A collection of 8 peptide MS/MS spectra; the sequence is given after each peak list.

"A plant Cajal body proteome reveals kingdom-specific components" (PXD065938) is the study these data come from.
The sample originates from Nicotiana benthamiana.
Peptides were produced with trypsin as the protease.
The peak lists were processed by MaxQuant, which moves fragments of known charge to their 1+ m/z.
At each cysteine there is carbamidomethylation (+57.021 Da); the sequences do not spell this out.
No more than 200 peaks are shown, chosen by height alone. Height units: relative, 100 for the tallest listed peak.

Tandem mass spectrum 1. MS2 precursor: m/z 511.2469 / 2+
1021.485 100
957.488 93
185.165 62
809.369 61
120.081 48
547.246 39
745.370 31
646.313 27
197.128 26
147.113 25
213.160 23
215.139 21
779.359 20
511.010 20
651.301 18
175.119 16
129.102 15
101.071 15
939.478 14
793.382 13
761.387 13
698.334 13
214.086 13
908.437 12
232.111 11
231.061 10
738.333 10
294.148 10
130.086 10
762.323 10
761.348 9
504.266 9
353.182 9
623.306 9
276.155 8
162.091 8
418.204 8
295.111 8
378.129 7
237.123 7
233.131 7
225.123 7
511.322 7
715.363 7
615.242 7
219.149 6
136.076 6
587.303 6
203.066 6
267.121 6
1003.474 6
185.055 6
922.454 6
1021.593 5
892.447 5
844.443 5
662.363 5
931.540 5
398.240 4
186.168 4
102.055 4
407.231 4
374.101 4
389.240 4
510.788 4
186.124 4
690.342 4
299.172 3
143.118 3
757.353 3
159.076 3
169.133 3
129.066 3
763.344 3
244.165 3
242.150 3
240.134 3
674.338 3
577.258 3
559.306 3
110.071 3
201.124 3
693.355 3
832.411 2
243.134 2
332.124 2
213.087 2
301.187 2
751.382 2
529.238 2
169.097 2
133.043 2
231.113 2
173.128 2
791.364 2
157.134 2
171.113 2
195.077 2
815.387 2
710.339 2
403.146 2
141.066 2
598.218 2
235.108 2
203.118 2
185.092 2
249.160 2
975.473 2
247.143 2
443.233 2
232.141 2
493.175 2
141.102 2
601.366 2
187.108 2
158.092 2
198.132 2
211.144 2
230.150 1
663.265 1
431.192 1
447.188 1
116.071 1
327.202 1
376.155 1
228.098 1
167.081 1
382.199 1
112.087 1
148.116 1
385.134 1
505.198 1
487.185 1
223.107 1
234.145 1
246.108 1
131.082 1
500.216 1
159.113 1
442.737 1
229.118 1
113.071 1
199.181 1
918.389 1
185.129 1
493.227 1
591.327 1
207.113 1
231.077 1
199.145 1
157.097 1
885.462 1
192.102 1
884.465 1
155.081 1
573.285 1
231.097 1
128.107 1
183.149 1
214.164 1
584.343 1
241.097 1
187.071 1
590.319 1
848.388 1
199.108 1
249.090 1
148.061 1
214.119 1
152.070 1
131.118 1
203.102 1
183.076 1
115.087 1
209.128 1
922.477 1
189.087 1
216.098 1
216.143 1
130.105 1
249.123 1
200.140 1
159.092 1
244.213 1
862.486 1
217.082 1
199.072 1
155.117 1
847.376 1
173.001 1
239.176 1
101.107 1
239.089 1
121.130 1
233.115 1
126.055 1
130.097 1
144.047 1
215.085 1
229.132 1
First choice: ELQM[Oxidation]DLEK
Estimated probability: 99%
Modified residues: oxidation on M4
Calculated monoisotopic mass: 1020.4798 Da
Matched intensity: 25%
Bonds covered: 7 of 7
Precursor neutral mass: 1020.479 Da
Residues whose order the peaks leave open: none
Marked peaks: Imm-Q 101.071; Imm-K 101.107; a1 102.055; y1-18 129.102; y1-17 130.086; y1-18 13C 130.105; y1 147.113; y1 13C 148.116; a2 215.139; a2 13C 216.143; b2-18 225.123; b2 243.134; y2 276.155; b3-18 353.182; y3 389.240; b4-18 500.216; y4 504.266; y5-64 587.303; b5-18 615.242; y5 651.301; y6-64 715.363; y6-18 761.348; y6 779.359; y7 892.447; parent 1021.485

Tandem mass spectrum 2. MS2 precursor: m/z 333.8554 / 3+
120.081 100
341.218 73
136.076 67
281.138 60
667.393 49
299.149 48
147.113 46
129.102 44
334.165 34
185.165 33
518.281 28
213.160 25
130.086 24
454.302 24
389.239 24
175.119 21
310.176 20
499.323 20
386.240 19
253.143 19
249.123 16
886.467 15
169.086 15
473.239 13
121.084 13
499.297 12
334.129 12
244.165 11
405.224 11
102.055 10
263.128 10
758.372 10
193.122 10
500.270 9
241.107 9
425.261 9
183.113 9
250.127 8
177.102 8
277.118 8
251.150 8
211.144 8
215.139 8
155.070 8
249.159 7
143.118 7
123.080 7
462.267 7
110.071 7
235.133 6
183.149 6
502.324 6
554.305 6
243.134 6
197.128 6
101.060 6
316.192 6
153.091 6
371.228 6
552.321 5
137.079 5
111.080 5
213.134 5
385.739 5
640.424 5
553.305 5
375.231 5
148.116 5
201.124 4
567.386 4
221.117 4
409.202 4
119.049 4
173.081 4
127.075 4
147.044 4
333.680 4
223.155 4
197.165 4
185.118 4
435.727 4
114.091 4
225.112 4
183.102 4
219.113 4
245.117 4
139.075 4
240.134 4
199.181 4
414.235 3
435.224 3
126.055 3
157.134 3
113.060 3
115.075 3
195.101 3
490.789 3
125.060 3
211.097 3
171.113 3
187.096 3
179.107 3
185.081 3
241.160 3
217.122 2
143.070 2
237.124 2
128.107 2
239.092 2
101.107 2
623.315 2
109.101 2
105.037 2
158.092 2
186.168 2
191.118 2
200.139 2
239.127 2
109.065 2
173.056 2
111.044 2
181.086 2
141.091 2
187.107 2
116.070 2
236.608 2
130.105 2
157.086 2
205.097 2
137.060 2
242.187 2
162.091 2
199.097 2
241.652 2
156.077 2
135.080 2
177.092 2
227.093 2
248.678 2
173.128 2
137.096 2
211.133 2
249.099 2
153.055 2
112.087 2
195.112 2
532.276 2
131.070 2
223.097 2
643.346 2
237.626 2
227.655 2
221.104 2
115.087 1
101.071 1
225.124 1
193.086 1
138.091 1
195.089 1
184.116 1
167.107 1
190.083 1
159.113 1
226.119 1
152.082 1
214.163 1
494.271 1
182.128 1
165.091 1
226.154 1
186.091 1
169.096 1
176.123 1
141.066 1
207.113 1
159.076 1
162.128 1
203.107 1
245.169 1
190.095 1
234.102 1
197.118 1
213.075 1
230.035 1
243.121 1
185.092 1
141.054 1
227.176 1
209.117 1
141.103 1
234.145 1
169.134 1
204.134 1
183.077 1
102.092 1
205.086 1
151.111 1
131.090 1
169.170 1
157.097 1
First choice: IKDGLYYK
Estimated probability: 99%
Modified residues: none
Calculated monoisotopic mass: 998.5437 Da
Matched intensity: 20%
Bonds covered: 7 of 7
Precursor neutral mass: 998.544 Da
Residues whose order the peaks leave open: none
Marked peaks: Imm-K 101.107; y1-18 129.102; y1-17 130.086; y1-18 13C 130.105; y1-17 13C 131.090; Imm-Y 136.076; Imm-Y 13C 137.079; y1 147.113; y1 13C 148.116; y3^2+ 237.124; y3^2+ 13C 237.626; b2 242.187; y2 310.176; a4 386.240; b4 414.235; y7-17^2+ 435.224; y3 473.239; y5 643.346; y6 758.372; y7 886.467

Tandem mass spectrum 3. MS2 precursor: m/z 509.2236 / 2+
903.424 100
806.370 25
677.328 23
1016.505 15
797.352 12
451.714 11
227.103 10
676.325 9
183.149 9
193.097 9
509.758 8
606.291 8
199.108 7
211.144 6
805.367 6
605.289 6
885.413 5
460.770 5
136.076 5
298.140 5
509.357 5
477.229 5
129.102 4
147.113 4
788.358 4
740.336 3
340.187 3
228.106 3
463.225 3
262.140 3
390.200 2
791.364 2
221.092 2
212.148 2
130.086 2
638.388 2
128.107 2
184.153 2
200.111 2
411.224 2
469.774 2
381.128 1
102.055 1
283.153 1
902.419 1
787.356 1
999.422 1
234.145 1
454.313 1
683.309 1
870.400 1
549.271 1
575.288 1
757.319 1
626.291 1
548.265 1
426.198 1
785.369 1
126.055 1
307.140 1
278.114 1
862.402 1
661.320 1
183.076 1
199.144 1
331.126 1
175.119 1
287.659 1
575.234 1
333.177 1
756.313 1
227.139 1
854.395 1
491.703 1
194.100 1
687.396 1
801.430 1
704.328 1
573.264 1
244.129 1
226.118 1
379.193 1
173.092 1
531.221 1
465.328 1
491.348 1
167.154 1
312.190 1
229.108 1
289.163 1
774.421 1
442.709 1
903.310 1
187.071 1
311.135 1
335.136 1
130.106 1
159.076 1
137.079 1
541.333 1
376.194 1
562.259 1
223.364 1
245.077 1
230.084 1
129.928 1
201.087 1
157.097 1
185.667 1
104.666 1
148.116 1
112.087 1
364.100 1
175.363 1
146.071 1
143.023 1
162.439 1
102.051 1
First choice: GYGGGYSSGGR
Estimated probability: 90%
Modified residues: none
Calculated monoisotopic mass: 1016.4312 Da
Matched intensity: 10%
Bonds covered: 8 of 10
Precursor neutral mass: 1016.433 Da
Residues whose order the peaks leave open: G1-Y2
Marked peaks: Imm-R-17 112.087; Imm-Y 136.076; Imm-Y 13C 137.079; y1 175.119; a2 193.097; a2 13C 194.100; b2 221.092; b3 278.114; y3 289.163; a4 307.140; b4 335.136; y4 376.194; y5 463.225; y6 626.291; y7 683.309; y8 740.336; y9 797.352

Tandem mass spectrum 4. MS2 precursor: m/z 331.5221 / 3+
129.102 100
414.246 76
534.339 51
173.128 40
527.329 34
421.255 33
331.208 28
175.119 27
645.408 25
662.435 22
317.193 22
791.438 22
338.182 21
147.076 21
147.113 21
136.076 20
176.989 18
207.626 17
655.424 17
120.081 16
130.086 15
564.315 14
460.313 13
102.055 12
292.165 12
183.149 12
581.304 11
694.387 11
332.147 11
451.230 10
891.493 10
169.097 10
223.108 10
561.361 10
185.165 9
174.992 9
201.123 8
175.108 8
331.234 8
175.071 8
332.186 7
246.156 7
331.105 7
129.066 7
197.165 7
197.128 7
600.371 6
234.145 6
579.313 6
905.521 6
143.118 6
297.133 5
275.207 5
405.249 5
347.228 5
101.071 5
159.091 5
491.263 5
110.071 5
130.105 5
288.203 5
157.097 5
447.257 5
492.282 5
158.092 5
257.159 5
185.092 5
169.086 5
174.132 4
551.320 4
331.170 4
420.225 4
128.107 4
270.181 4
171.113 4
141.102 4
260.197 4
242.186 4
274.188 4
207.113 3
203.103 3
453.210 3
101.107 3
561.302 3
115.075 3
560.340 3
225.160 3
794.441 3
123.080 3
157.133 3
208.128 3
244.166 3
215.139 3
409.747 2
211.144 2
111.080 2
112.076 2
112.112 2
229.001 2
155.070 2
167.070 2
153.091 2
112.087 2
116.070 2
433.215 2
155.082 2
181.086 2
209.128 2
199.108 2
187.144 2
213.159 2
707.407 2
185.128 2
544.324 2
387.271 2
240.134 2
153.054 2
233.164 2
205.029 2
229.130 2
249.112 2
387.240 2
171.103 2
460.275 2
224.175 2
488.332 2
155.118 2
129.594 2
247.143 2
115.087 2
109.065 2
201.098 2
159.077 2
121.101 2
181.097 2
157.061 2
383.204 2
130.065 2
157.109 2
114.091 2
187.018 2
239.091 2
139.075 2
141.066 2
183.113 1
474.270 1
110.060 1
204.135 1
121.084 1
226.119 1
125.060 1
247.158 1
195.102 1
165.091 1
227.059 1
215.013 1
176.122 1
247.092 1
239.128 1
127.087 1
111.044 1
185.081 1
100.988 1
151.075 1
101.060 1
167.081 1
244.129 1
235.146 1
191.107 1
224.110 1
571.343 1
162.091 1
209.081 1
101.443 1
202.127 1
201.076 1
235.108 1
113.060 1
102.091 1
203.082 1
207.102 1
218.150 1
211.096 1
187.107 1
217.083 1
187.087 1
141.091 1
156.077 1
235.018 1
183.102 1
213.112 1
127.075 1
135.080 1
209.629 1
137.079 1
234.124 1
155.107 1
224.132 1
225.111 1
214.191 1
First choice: SSYKLPAAR
Estimated probability: 99%
Modified residues: none
Calculated monoisotopic mass: 991.5451 Da
Matched intensity: 25%
Bonds covered: 8 of 8
Precursor neutral mass: 991.544 Da
Residues whose order the peaks leave open: none
Marked peaks: Imm-K 101.107; Imm-R-17 112.087; Imm-Y 136.076; Imm-Y 13C 137.079; a2 147.076; b2-18 157.061; y1-18 157.109; y1-17 158.092; b2 175.071; y1 175.119; y1 13C 176.122; y4^2+ 207.626; y4^2+ 13C 208.128; y2-17 229.130; internal PAA 240.134; y2 246.156; y2 13C 247.158; y3 317.193; internal YKL 405.249; y7^2+ 409.747; y4 414.246; internal SYKL 492.282; y5 527.329; a5 551.320; b5-18 561.302; b5 579.313; y6 655.424; y8 905.521

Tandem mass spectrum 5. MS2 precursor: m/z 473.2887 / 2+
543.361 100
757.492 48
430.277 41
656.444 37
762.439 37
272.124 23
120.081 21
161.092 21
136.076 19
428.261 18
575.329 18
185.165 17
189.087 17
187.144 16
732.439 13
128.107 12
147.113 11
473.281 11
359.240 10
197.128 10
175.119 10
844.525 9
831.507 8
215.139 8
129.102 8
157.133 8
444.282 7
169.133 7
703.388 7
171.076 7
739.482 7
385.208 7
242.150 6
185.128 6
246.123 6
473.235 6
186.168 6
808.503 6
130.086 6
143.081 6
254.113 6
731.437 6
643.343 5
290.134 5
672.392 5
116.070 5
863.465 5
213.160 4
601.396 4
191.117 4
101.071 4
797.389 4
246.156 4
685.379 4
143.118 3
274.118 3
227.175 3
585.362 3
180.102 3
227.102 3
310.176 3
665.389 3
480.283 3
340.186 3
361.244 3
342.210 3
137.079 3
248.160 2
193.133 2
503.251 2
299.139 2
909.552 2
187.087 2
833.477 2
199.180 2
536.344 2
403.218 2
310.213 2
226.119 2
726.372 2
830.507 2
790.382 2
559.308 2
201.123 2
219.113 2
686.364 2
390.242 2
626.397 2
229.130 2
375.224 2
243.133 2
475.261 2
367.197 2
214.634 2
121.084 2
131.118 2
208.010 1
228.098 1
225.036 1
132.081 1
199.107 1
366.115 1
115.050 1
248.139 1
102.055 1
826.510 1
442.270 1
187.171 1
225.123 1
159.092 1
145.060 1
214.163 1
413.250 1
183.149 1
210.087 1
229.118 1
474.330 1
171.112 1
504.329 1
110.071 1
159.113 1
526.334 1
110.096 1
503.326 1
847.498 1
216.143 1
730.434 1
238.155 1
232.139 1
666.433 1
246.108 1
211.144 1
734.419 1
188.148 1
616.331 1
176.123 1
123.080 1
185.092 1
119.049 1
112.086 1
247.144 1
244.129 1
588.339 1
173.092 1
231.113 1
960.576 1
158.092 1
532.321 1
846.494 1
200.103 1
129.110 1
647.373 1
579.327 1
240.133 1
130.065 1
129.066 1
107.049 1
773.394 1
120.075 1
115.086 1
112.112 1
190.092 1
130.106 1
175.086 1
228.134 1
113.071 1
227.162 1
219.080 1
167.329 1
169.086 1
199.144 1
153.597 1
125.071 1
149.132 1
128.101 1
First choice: TSTILALAR
Estimated probability: 99%
Modified residues: none
Calculated monoisotopic mass: 944.5655 Da
Matched intensity: 48%
Bonds covered: 8 of 8
Precursor neutral mass: 944.563 Da
Residues whose order the peaks leave open: none
Marked peaks: Imm-R-17 112.086; internal LA-28 157.133; y1-17 158.092; a2 161.092; b2-18 171.076; y1 175.119; y1 13C 176.123; internal LA 185.128; internal TI-28 187.144; internal TI-28 13C 188.148; b2 189.087; b2 13C 190.092; internal TI-18 197.128; internal IL-28 199.180; internal TI 215.139; internal TI 13C 216.143; internal IL 227.175; y2-17 229.130; y2 246.156; b3-18 272.124; b3 290.134; y3-17 342.210; y3 359.240; a4 375.224; b4-18 385.208; b4 403.218; y4-17 413.250; y4 430.277; y5-17 526.334; y5 543.361; y6 656.444; y7-18 739.482; y7 757.492; y8-18 826.510; y8 844.525

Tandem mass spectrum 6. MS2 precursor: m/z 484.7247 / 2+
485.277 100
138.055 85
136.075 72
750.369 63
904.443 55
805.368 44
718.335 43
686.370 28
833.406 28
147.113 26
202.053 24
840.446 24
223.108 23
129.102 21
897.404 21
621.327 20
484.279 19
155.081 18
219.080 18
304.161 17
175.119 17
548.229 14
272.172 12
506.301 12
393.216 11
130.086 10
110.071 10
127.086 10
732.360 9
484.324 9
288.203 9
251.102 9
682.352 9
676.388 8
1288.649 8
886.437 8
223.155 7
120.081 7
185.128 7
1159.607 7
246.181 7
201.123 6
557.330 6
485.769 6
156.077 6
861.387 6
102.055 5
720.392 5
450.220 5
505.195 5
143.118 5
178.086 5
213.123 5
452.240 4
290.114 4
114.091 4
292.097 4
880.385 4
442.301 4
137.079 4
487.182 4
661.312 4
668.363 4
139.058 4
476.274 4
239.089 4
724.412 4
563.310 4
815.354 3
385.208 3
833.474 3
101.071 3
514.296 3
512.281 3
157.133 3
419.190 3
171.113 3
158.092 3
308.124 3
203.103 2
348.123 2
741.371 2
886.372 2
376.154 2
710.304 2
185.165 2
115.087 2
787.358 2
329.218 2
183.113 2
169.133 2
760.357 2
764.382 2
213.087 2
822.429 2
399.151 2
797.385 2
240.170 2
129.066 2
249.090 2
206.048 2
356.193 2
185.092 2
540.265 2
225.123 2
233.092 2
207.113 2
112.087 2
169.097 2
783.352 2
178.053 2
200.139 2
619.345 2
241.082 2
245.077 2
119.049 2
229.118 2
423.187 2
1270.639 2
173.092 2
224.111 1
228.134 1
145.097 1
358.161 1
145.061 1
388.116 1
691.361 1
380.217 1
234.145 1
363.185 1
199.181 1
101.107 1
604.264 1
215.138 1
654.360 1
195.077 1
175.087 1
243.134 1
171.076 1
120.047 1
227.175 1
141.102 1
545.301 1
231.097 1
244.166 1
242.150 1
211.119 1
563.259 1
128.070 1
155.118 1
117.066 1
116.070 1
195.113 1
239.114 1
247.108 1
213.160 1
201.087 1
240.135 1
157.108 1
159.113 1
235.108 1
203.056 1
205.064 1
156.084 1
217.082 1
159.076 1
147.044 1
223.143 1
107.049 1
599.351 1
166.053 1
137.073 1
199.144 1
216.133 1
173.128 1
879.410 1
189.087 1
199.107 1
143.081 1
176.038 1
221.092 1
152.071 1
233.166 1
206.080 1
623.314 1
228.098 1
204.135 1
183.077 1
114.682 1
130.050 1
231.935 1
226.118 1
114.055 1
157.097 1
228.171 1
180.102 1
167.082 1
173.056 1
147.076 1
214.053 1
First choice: AM[Oxidation]EDIM[Oxidation]VK
Estimated probability: 99%
Modified residues: oxidation on M2 and oxidation on M6
Calculated monoisotopic mass: 967.4355 Da
Matched intensity: 26%
Bonds covered: 7 of 7
Precursor neutral mass: 967.435 Da
Residues whose order the peaks leave open: none
Marked peaks: Imm-K 101.107; Imm-E 102.055; y1-18 129.102; y1-17 130.086; y1 147.113; b2-64 155.081; b2-64 13C 156.084; b2 219.080; y2-18 228.171; y2 246.181; y3-64 329.218; b3 348.123; y3 393.216; b4-64 399.151; y4-64 442.301; y4 506.301; y5-64 557.330; y5 621.327; y6-64 686.370; y6-18 732.360; y6 750.369; y7-64 833.406; y7-17 880.385; y7 897.404

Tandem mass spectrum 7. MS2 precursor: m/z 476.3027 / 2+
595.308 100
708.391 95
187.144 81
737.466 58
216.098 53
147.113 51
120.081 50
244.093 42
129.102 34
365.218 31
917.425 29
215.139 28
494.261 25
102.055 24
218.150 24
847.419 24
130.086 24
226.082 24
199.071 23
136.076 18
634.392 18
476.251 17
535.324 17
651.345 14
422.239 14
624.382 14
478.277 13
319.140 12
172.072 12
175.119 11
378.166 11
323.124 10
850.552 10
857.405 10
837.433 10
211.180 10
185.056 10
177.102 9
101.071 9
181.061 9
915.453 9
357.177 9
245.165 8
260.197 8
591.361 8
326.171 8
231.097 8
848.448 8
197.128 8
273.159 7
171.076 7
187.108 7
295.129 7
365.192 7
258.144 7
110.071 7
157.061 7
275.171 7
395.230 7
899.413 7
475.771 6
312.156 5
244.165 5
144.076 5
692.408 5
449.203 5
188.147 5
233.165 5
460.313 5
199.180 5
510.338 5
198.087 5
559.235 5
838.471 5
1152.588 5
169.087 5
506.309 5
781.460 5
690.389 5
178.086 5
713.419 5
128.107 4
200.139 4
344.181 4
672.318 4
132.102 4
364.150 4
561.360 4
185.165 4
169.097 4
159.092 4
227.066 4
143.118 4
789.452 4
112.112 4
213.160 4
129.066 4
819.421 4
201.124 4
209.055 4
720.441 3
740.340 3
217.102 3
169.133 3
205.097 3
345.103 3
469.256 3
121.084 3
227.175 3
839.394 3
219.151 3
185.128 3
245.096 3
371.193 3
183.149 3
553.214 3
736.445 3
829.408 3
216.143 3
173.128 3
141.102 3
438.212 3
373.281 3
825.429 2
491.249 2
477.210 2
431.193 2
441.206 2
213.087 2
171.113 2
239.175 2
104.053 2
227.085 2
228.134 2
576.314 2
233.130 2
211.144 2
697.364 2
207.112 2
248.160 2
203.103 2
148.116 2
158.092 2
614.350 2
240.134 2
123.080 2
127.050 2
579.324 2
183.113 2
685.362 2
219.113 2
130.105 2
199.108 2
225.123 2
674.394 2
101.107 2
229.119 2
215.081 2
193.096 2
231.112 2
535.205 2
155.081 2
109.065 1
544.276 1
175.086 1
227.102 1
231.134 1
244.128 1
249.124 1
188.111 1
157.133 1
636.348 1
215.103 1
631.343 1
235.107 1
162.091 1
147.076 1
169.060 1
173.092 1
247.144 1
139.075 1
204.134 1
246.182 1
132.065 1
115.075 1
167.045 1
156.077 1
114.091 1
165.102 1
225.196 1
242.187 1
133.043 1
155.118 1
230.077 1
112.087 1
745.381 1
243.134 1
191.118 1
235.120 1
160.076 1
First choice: TLLNHLLK
Estimated probability: 99%
Modified residues: none
Calculated monoisotopic mass: 950.5913 Da
Matched intensity: 24%
Bonds covered: 7 of 7
Precursor neutral mass: 950.591 Da
Residues whose order the peaks leave open: none
Marked peaks: Imm-K 101.107; Imm-H 110.071; y1-18 129.102; y1-17 130.086; y1-18 13C 130.105; y1 147.113; y1 13C 148.116; a2 187.144; a2 13C 188.147; b2-18 197.128; b2 215.139; b2 13C 216.143; y2-18 242.187; y2 260.197; internal LNH 365.192; y3 373.281; internal LLNH 478.277; y4 510.338; b5 579.324; y5 624.382; b6-18 674.394; b6 692.408; y6-17 720.441; y6 737.466; y7 850.552

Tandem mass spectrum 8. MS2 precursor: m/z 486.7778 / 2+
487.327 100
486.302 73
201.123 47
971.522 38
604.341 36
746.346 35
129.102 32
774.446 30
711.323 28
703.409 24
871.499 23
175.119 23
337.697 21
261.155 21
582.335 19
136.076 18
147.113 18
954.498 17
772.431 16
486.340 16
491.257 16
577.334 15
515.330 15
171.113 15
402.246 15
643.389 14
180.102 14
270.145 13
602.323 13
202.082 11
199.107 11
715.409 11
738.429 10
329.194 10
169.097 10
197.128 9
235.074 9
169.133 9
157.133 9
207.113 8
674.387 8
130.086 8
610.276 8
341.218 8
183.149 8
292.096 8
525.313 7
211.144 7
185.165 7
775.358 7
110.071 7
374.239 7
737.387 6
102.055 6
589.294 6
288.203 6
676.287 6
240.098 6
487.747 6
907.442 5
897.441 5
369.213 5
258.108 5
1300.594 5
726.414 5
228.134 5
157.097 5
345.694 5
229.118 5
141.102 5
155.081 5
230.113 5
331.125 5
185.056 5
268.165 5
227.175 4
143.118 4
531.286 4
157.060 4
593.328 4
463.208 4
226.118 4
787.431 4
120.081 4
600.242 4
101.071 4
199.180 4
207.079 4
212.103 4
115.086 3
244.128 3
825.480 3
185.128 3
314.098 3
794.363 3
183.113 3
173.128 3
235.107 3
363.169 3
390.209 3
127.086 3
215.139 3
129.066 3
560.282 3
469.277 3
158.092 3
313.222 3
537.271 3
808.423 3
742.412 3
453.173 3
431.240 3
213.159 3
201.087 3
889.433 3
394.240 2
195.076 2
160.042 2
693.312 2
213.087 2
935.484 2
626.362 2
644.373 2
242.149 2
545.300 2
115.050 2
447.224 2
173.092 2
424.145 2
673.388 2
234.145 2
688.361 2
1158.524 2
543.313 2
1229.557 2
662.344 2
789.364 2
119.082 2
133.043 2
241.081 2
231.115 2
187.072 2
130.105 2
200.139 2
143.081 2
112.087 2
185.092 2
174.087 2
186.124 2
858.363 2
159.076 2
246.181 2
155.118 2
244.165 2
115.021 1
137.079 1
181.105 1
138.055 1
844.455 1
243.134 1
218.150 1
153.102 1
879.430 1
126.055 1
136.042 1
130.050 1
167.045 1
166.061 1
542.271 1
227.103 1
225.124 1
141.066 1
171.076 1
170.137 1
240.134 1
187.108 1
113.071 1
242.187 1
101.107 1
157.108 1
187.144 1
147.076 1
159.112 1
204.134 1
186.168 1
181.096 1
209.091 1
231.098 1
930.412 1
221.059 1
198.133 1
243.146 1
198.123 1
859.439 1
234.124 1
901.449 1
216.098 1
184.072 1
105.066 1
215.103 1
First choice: TPAVLTSQR
Estimated probability: 99%
Modified residues: none
Calculated monoisotopic mass: 971.5400 Da
Matched intensity: 17%
Bonds covered: 7 of 8
Precursor neutral mass: 971.541 Da
Residues whose order the peaks leave open: S7-Q8
Marked peaks: Imm-Q 101.071; Imm-R-17 112.087; y1-18 157.108; y1-17 158.092; a2 171.113; y1 175.119; b2-18 181.096; b2 199.107; a3 242.149; internal PAV 268.165; b3 270.145; a4 341.218; b4 369.213; y3 390.209; y4 491.257; y5 604.341; y6 703.409; y7 774.446; y8 871.499